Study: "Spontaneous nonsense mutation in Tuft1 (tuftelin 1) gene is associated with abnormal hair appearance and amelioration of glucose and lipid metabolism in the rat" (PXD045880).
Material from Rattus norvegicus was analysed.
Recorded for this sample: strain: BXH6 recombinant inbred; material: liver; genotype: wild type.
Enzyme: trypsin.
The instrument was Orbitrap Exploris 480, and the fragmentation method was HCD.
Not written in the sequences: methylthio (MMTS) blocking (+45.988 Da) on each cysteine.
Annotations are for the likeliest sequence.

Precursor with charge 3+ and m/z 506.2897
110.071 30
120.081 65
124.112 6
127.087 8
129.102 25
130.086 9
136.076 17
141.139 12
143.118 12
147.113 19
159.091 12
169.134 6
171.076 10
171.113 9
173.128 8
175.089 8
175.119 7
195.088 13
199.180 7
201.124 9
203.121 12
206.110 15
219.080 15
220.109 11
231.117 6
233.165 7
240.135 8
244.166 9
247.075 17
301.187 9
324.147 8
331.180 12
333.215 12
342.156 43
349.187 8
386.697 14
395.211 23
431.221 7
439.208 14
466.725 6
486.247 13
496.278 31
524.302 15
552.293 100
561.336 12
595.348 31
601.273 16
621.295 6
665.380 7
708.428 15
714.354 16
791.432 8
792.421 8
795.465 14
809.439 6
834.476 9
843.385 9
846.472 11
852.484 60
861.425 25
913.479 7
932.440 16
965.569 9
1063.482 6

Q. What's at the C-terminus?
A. Lysine, K.

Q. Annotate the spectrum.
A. 110.07 = imm. H | 120.08 = imm. F | 129.10 = y1-H2O | 130.09 = y1-NH3 | 136.08 = imm. Y | 143.12 = IG-CO internal | 147.11 = y1 | 171.11 = IG internal | 173.13 = SL-CO internal | 195.09 = b2 | 201.12 = SL internal | 220.11 = b4++ | 324.15 = b3-H2O | 333.22 = y3 | 342.16 = b3 | 439.21 = b4 | 496.28 = y4 | 524.30 = a5 | 552.29 = b5 | 595.35 = y5 | 665.38 = b6 | 708.43 = y6 | 791.43 = b8-H2O | 795.47 = y7 | 809.44 = b8 | 834.48 = y8-H2O | 852.48 = y8 | 965.57 = y9

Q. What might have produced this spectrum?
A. HGFPLIGSLVYSVK
How sure: almost certain

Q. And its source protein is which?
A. NXPE family member 4 (Nxpe4, Q5XI89), residues 396 to 409.

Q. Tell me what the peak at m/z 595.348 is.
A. The ion at m/z 595.348 is y5, corresponding to the last 5 residues (VYSVK), charge 1+.

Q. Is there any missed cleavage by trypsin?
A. It has none.